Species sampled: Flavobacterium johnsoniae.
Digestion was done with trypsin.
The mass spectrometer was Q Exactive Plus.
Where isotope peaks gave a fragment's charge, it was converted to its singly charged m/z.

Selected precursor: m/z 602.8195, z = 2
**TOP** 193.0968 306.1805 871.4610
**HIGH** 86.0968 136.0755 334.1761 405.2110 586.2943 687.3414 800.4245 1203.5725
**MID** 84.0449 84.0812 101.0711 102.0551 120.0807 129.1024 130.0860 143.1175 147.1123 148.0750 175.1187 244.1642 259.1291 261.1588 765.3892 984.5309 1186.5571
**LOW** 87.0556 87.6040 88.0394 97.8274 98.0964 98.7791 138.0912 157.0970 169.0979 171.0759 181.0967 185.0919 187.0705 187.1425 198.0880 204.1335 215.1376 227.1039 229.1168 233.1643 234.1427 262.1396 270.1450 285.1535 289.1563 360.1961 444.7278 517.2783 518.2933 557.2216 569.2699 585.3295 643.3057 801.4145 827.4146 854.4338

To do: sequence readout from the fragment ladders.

The 2+ precursor at m/z 602.8195 corresponds to a neutral mass of 1203.624 Da.

y series read C-terminus first; origin at water plus a proton (19.018):
y1 175.1187: +156.1009 = R
y2 289.1563: +114.0376 = N
y3 360.1961: +71.0398 = A
y5 586.2943: +226.0982 = tentatively E + P, order unknown
y6 687.3414: +101.0471 = T
y7 800.4245: +113.0831 = L/I
y8 871.4610: +71.0365 = A
y9 984.5309: +113.0699 = L/I
From: last y ion; to: whole peptide (MH+); difference: 220.10 = tentatively G + Y, order unknown

b series, reading in from the N-terminus, initial value a proton (1.007):
b? 334.1761: +333.1688 = an open gap
b? 405.2110: +71.0349 = A
b? 518.2933: +113.0823 = L/I

Sequence with mass gaps: (220.10 Da)LALT(226.0982 Da)ANR. Any L could be I.

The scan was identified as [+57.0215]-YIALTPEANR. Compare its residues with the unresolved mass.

[+57.0215]-Y weighs 220.085, for the gap of 220.10.
PE weighs 226.095, for the gap of 226.0982.
Its calculated mass is 1203.625 Da, and the precursor gives 1203.624.

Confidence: 85%
Identified fragments:
* 175.12 = y1 +R
* 289.16 = y2 +N
* 360.20 = y3 +A
* 586.29 = y5 +PE
* 687.34 = y6 +T
* 800.42 = y7 +L
* 871.46 = y8 +A
* 984.53 = y9 +I
* 334.18 = b2 +[+57.0215]-YI
* 405.21 = b3 +A
* 518.29 = b4 +L
* 569.27 = y5-NH3
* 854.43 = y8-NH3
* 827.41 = b7-H2O
* 193.10 = a1
* 306.18 = a2
* 187.14 = LT-CO internal
* 215.14 = LT internal
* 227.10 = PE internal
* 84.04 = imm E-H2O
* 86.10 = imm L/I
* 87.06 = imm N
* 102.06 = imm E
* 136.08 = imm Y